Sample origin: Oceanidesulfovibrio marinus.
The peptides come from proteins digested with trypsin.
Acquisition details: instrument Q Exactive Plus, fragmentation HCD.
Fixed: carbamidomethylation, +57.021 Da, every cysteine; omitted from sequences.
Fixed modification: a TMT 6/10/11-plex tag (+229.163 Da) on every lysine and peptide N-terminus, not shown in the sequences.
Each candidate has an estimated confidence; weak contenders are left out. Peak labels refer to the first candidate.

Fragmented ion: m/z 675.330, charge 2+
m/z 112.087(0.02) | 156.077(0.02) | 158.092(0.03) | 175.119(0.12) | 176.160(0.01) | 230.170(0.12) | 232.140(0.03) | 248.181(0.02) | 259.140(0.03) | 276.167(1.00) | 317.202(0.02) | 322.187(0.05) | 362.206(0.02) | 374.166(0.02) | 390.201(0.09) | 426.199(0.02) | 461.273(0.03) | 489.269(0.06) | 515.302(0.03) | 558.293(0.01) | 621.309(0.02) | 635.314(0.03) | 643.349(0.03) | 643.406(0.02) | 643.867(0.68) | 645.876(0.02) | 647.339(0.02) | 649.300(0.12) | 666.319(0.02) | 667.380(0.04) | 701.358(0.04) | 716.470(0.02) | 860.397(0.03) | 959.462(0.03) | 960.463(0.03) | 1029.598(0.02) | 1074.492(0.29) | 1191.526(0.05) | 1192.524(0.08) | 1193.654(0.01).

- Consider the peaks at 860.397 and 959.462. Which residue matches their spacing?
  Between the peaks lies a gap of 99.065, matching valine (V), for which the residue mass is 99.068.

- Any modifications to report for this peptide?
  No, none to report.

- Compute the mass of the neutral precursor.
  1348.645 Da = 2 × (m/z − 1.00728).

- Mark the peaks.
  y_1 +R: 175.119
y_2 +T: 276.167
y_7: 701.358
y_9 +VC: 960.463
b_1 +C: 390.201
b_2 +V: 489.269
b_3 +C: 649.300
b_6 +PGG: 860.397
b_7 +V: 959.462
b_8 +D: 1074.492
y_1-NH3: 158.092
y_2-NH3: 259.140
y_3-NH3: 374.166
a_1: 362.206
a_2: 461.273
a_3: 621.309
parent-H2O^2: 666.319
PGGVD internal: 426.199
immonium R-NH3: 112.087
cleaved tag: 230.170

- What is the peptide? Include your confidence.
  CVCPGGVDTR
Estimated confidence: very high

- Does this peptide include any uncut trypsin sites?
  The peptide contains none.

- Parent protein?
  SDR family oxidoreductase (DQK91_05295, A0A6P1ZL74), residues 180 to 189.